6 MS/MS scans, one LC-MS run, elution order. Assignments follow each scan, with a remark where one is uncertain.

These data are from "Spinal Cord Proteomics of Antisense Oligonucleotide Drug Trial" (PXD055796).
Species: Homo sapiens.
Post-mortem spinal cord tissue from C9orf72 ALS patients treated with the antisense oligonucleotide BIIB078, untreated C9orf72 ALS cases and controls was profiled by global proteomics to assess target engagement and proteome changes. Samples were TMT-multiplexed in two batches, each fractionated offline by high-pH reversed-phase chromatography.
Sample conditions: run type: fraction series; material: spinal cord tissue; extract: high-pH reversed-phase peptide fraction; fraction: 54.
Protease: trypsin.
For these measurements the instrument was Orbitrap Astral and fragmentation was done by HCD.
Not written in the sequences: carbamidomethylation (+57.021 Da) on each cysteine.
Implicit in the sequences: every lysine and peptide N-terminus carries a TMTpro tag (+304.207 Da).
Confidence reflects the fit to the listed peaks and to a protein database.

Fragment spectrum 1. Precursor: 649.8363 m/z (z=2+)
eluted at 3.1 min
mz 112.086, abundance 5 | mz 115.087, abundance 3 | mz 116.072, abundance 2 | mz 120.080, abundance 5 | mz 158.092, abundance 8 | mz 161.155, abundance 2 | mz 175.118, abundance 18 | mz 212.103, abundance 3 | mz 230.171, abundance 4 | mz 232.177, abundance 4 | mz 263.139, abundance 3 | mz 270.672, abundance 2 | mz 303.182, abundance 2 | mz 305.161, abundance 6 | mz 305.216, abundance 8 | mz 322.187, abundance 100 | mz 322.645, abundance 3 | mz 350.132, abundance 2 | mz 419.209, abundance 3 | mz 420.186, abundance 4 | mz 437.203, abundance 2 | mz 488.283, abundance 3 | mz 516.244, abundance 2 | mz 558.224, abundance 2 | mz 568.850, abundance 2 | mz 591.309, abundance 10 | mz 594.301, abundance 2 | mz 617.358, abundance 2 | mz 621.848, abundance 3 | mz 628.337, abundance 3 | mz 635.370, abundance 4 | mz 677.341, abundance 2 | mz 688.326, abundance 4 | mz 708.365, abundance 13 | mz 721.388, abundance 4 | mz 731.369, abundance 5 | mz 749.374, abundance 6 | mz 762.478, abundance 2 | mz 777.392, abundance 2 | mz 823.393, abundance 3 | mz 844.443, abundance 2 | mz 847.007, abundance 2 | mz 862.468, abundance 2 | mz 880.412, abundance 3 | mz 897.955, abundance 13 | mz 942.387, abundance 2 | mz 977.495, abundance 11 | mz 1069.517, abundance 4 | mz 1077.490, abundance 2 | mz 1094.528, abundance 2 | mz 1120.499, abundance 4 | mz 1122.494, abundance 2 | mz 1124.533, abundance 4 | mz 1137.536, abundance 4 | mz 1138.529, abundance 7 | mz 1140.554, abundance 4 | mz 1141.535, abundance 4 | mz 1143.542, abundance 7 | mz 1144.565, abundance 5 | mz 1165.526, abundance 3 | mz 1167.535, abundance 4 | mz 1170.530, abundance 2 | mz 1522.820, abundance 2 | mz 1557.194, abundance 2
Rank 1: NGDGTIDFR
ID confidence: secure
Runners-up: none
Elemental formula: C49[13C]7H88N14[15N]2O19; Monoisotopic mass: 1297.6587 Da; Precursor mass error: -0.5 ppm
Peak labels: 322.187 = y2, 175.118 = y1, 708.365 = y6, 591.309 = b3, 158.092 = y1-NH3, 305.216 = whole tag, 749.374 = b5, 305.161 = y2-NH3, 120.080 = Imm-F, 112.086 = Imm-R-NH3, 731.369 = b5-H2O, 420.186 = y3-NH3, 823.393 = y7, 880.412 = y8, 844.443 = b6-H2O

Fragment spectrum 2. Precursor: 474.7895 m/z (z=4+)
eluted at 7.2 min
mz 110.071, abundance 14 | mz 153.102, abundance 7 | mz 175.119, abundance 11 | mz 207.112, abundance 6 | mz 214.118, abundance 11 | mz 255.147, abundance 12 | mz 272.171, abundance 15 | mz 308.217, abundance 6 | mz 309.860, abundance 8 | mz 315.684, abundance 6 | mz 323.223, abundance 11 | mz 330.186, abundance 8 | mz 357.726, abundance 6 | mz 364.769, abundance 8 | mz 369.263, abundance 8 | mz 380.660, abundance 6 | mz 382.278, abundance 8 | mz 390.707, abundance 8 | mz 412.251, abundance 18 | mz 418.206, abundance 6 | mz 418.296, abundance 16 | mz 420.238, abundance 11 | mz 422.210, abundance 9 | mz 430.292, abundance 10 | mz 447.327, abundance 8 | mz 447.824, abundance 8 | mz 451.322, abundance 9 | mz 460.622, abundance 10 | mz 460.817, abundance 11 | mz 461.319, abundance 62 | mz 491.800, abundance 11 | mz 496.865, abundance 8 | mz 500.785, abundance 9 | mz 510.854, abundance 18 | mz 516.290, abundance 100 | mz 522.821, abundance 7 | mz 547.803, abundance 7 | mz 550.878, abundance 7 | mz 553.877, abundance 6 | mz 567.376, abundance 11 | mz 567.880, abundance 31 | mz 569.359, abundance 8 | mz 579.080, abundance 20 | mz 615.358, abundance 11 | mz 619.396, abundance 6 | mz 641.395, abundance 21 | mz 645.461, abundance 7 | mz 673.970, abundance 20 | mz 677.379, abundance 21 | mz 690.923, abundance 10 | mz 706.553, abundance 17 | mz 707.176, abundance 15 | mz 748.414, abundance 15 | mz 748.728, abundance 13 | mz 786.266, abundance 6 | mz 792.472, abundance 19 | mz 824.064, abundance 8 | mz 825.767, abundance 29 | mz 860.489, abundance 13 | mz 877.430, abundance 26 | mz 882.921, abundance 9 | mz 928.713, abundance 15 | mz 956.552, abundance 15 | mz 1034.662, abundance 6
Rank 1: KLAVNM[Oxidation]VPFPR
ID confidence: secure
Runners-up: none
Elemental formula: C75[13C]14H148N18[15N]4O20S; Monoisotopic mass: 1895.1312 Da; Precursor mass error: -1.2 ppm
Peak labels: 516.290 = y4, 461.319 = b3²⁺, 567.880 = b5²⁺, 641.395 = b6²⁺, 510.854 = b4²⁺, 272.171 = y2, 255.147 = y2-NH3, 175.119 = y1, 615.358 = y5, 690.923 = b7²⁺, 369.263 = b1²⁺

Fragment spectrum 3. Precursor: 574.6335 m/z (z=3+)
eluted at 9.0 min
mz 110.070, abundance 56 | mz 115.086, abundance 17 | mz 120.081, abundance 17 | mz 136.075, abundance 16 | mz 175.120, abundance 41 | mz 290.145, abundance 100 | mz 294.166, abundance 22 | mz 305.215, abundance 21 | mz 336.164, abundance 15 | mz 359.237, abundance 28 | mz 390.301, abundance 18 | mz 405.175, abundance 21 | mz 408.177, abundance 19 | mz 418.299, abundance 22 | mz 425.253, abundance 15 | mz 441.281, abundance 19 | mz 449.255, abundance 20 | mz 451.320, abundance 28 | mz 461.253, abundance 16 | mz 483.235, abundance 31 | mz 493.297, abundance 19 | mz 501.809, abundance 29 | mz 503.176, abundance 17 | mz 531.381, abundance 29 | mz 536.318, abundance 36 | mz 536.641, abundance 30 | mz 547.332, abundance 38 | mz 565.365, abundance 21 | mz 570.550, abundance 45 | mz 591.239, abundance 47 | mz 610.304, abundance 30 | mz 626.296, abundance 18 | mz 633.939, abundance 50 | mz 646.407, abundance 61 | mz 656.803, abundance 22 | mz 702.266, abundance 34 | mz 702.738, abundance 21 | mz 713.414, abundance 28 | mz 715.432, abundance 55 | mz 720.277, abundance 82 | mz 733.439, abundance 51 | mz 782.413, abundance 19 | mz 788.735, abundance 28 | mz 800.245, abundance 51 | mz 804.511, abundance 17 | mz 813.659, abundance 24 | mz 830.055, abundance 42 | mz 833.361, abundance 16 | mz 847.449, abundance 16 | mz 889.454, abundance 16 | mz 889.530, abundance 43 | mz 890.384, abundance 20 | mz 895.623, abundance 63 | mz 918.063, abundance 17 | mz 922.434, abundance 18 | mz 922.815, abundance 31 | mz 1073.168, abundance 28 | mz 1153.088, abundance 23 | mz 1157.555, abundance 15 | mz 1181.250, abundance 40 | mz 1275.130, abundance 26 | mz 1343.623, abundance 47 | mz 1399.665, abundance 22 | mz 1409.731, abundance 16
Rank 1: ILDSVGIEADDDR
ID confidence: secure
Runners-up: none
Elemental formula: C66[13C]7H121N17[15N]2O28; Monoisotopic mass: 1720.8804 Da; Precursor mass error: -1.0 ppm; Species: Homo sapiens
Peak labels: 290.145 = y2, 720.277 = y6, 646.407 = b3, 715.432 = b4-H2O, 733.439 = b4, 591.239 = y5, 889.530 = b6, 175.120 = y1, 702.266 = y6-H2O, 531.381 = b2, 418.299 = b1, 305.215 = whole tag, 405.175 = y3, 890.384 = y8, 408.177 = y7-H2O²⁺, 390.301 = a1, 503.176 = y4-NH3, 833.361 = y7

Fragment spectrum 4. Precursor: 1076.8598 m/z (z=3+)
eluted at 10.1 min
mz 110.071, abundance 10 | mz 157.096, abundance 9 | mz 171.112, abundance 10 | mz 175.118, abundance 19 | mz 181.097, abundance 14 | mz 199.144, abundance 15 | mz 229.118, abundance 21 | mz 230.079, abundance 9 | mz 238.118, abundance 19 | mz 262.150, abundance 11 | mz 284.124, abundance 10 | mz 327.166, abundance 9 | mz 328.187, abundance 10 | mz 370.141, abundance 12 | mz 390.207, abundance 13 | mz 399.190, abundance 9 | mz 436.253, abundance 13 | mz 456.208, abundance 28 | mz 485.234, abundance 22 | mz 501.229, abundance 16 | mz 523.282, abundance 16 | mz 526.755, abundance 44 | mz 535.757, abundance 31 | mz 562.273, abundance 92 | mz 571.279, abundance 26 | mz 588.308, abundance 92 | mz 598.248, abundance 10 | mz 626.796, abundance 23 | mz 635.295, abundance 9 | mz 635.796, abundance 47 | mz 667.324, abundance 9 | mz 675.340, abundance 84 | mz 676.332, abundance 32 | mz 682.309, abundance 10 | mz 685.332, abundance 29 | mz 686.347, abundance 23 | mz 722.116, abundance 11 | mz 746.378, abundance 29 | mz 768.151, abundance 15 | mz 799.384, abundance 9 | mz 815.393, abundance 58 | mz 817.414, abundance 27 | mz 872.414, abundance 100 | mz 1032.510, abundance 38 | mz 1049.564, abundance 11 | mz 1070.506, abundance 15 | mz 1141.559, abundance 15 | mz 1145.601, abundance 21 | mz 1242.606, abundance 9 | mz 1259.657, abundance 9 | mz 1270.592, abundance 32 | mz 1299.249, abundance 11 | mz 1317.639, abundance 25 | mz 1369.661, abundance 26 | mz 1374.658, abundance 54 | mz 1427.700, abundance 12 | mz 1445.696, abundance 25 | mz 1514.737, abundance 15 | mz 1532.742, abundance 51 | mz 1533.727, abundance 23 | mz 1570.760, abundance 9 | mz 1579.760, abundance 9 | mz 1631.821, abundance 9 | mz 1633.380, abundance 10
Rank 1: MSYEGPTAEVVEVSAGGDLSQAASPTGASR
ID confidence: secure
Runners-up: none
Elemental formula: C129[13C]7H219N35[15N]2O51S; Monoisotopic mass: 3227.5577 Da; Precursor mass error: -0.0 ppm; Species: Homo sapiens
Peak labels: 872.414 = b5, 588.308 = y6, 675.340 = y7, 815.393 = b4, 1374.658 = y15, 1532.742 = y17, 1032.510 = y11, 1270.592 = b9, 746.378 = y8, 817.414 = y9, 1369.661 = b10, 571.279 = y6-NH3, 1317.639 = y14, 1445.696 = y16, 686.347 = b3, 229.118 = int EV, 1145.601 = y12, 175.118 = y1, 523.282 = b2, 199.144 = int VV, 1141.559 = b8, 1070.506 = b7, 436.253 = b1, 390.207 = y4, 1427.700 = y16-H2O, 262.150 = y2, 328.187 = int EVV, 284.124 = int EGP, 1579.760 = b12-H2O, 1242.606 = y13-H2O, 327.166 = int GPTA, 399.190 = int PTAE, 230.079 = int GGD

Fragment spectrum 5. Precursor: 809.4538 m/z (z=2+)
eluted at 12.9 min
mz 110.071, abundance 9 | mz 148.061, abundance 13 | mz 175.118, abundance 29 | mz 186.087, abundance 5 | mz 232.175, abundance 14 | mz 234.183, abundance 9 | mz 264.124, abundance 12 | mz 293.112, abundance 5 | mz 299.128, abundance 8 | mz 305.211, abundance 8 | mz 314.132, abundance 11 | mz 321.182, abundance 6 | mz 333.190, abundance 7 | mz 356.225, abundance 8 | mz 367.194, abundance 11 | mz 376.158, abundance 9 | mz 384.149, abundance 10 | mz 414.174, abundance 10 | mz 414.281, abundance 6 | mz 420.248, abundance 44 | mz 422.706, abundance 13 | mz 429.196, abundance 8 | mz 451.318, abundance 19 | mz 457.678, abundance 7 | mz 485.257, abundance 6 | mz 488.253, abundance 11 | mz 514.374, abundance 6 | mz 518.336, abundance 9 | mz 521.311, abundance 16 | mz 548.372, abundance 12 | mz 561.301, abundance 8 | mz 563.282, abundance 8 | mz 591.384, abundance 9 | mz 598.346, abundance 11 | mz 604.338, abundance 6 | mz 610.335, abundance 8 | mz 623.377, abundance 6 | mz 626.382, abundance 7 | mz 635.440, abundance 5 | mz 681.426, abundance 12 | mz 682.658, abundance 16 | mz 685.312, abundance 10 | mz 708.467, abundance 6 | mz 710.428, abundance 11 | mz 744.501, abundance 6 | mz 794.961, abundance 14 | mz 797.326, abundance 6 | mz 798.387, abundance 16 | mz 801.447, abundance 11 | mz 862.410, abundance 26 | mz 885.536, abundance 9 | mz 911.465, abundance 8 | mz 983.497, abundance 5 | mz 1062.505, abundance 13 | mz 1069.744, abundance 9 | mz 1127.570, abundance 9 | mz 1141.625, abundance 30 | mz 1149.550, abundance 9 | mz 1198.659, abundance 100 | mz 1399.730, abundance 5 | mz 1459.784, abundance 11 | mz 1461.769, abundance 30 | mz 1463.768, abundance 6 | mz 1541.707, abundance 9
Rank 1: DPSEEIEILLR
ID confidence: favoured
Runners-up: none
Peak labels: 1198.659 = y10, 420.248 = b1, 175.118 = y1, 862.410 = b5, 314.132 = int PSE, 885.536 = y7, 305.211 = whole tag, 626.382 = y5-NH3, 604.338 = b3, 485.257 = int EIEI, 514.374 = y4

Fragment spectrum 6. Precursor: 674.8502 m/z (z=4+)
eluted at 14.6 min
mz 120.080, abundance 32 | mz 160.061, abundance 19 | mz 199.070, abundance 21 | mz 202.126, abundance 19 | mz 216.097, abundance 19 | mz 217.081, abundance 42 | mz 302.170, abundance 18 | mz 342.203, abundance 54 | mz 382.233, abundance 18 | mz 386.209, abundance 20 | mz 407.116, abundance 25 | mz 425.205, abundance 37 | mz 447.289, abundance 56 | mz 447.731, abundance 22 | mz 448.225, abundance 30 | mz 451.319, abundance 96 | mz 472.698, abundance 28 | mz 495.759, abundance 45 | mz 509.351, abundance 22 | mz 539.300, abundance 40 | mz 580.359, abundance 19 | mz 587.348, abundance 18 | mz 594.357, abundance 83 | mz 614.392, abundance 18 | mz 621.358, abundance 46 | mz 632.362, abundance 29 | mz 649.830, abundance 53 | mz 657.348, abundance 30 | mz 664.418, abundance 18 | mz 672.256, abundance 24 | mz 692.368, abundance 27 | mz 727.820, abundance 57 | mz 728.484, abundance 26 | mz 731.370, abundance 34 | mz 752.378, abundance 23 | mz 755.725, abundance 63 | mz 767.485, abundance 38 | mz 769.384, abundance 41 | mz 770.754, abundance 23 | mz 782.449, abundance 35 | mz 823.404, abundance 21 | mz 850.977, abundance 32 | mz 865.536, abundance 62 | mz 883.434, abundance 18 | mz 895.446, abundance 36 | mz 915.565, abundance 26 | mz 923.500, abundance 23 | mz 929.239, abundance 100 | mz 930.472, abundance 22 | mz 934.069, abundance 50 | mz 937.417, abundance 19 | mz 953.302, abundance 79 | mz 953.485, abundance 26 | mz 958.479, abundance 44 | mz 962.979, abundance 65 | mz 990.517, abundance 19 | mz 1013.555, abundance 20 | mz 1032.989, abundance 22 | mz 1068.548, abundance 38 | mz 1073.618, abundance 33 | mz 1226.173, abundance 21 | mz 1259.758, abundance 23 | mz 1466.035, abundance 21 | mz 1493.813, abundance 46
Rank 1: AAFDDAIAELDTLSEESYK
ID confidence: probable
Runners-up: none
Elemental formula: C107[13C]14H188N22[15N]4O42; Monoisotopic mass: 2695.3726 Da; Precursor mass error: -0.3 ppm; Species: Homo sapiens
Peak labels: 451.319 = y1, 594.357 = b3, 447.289 = b2, 342.203 = y3-H2O²⁺, 895.446 = b6, 120.080 = Imm-F, 990.517 = b7-H2O